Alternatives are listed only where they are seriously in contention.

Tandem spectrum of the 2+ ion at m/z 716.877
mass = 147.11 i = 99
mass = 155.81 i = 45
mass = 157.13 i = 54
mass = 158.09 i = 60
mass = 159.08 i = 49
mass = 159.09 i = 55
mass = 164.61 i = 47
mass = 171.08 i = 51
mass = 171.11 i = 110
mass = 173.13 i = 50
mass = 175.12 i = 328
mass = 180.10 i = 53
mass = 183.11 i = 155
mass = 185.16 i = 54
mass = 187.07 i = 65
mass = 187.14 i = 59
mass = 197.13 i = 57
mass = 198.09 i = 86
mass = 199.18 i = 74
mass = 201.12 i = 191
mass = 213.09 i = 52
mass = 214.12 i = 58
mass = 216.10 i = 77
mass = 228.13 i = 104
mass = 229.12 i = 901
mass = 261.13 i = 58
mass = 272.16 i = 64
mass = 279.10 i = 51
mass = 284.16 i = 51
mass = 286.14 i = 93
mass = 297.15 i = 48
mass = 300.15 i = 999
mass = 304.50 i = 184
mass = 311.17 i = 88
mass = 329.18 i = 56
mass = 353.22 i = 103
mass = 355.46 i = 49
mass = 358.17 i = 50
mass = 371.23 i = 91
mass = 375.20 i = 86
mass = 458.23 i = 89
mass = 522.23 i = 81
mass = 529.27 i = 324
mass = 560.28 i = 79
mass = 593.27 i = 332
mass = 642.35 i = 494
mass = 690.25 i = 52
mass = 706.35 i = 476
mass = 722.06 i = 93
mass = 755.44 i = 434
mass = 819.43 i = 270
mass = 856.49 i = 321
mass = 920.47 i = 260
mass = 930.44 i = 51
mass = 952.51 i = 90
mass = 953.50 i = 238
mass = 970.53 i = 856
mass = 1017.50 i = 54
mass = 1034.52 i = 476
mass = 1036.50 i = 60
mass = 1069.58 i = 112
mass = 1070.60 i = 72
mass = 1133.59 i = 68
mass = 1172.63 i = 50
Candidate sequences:
1) LDAVNTLLAM(ox)AER | 99%
PTMs: oxidation on M10; Share of listed intensity explained: 76%; From protein: Myoferlin (MYOF, Q9NZM1); Precursor neutral mass: 1431.739 Da; Stretches of unproven order: L1-D2, A11-E12
Fragment annotation:
158.09: y1-17
159.08: internal DA-28
171.11: internal AV
175.12: y1
187.07: internal DA
198.09: internal NT-18
201.12: a2
214.12: internal VN
216.10: internal NT
229.12: b2
272.16: a3
286.14: internal DAV
300.15: b3
311.17: internal NTL-18
329.18: internal NTL
358.17: y3-17
375.20: y3
458.23: y4-64
522.23: y4
529.27: y5-64
593.27: y5
642.35: y6-64
706.35: y6
755.44: y7-64
819.43: y7
856.49: y8-64
920.47: y8
970.53: y9-64
1017.50: y9-17
1034.52: y9
1133.59: y10

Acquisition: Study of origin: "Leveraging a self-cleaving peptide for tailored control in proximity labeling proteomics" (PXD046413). Material from Homo sapiens was analysed. Sample details: material: cells; extract: streptavidin pull-down of biotinylated proteins. The sample was digested using trypsin. Instrument = Q Exactive HF. Fragment m/z values are singly charged equivalents where a charge could be assigned, and as recorded otherwise.